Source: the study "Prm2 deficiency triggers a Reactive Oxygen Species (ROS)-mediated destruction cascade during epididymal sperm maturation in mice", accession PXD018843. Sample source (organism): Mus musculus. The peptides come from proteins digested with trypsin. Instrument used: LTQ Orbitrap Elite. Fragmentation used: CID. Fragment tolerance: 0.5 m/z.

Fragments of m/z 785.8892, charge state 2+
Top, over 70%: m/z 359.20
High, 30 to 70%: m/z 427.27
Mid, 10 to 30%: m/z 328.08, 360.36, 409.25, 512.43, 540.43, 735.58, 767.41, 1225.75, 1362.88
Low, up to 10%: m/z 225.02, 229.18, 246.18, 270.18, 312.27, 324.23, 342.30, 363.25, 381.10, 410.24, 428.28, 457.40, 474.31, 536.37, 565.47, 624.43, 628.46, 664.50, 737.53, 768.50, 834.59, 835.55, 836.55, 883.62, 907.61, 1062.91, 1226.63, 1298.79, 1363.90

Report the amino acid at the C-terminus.
The residue is lysine (K).

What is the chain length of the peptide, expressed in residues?
The peptide is 13 residues long.

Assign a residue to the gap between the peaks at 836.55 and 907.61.
The gap comes to 71.06. The residue that fits is alanine (A), residue mass 71.04.

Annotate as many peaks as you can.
{"536.37": "y4", "664.50": "y5", "735.58": "y6", "834.59": "y7", "1225.75": "y10", "1362.88": "y11", "624.43": "b5", "737.53": "b6", "836.55": "b7", "907.61": "b8", "359.20": "y6-H2O^2", "1226.63": "y10 iso1", "1363.90": "y11 iso1"}

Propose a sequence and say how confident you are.
HAHYDLVAQM[+15.9949]LEK
Reliability: high, 99%

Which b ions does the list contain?
b5, b6, b7 and b8.